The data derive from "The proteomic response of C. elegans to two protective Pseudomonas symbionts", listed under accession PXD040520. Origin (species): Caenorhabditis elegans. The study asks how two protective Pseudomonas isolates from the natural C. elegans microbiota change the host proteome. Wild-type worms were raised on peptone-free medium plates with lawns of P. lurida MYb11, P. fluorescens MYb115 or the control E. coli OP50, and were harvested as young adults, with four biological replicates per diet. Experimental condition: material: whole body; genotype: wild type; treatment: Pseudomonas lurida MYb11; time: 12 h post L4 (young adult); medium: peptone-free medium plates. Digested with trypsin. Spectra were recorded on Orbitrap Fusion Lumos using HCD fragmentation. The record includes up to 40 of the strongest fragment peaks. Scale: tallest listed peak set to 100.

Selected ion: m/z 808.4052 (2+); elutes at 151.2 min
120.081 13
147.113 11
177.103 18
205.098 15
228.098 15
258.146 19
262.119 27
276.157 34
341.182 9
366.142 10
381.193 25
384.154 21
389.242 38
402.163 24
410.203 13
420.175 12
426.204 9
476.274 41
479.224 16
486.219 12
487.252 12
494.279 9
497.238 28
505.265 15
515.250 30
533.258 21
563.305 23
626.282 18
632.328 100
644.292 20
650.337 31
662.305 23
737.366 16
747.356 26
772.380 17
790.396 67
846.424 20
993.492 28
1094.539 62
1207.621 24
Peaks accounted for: imm(F) 120.081; y1 147.113; a2 177.103; b2 205.098; b3 262.119; PSSVD internal 486.219; y6 632.328; y7 747.356; y8 846.424; y9 993.492; y10 1094.539; y11 1207.621
ID: GFGFITFVDPSSVDK
ID confidence: 99%
Molecular formula: C76H110N16O23 | Source protein: RNA-binding protein Musashi homolog 1 (msi-1, G5EFS2) | Observed mass: 1614.796 Da | Stretches of unproven order: G1-F2, P10-D14